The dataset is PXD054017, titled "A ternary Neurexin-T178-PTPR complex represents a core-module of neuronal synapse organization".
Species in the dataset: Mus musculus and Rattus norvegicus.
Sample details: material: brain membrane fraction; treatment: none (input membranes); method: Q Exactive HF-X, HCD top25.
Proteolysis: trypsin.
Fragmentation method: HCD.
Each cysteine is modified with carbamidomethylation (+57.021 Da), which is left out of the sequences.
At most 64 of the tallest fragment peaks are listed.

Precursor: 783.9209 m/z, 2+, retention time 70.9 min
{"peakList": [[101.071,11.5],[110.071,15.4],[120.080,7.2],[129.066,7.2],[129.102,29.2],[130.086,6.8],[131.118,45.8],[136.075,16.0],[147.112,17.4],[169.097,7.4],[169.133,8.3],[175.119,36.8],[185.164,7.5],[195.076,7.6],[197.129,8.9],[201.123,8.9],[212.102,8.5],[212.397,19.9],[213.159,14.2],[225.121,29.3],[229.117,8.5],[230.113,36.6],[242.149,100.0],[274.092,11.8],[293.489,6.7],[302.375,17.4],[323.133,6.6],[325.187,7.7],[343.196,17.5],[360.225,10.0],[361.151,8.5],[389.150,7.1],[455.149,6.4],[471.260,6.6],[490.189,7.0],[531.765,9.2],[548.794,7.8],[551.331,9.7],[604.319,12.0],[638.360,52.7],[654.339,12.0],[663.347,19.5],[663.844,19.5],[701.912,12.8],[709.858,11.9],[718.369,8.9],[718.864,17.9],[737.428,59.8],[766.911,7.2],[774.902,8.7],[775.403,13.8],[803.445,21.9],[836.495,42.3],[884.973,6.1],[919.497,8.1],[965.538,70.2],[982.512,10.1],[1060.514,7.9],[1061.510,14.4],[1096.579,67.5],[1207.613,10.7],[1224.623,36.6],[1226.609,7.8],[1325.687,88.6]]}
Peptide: IQTQMEVVSTFKR
Assignment confidence: almost certain, 99%
Alternative assignments: none
Modified residues: none | Theoretical neutral mass: 1565.8236 Da | Share of listed intensity explained: 64% | Cleavages seen: 9 of 12 | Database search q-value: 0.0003 | Order taken from the database: I1-Q2, T10-K12
Fragment ions: b2 242.149, y11 1325.687, y8 965.538, y9 1096.579, y6 737.428, y5 638.360, y7 836.495, y1 175.119, QT internal 230.113, b2-NH3 225.121, y11++ iso1 663.844, y11++ 663.347, y12-NH3++ 718.864, b3 343.196, precursor-NH3++ 775.403, y11-H2O++ 654.339, immonium Q 101.071, y10-NH3 1207.613, y4 551.331, y12-H2O++ 718.369, EV-CO internal 201.123, QT-H2O internal 212.102, TQM internal 361.151, EV internal 229.117, y9++ 548.794, b3-H2O 325.187, immonium F 120.080, QME internal 389.150, TQME internal 490.189, b4 471.260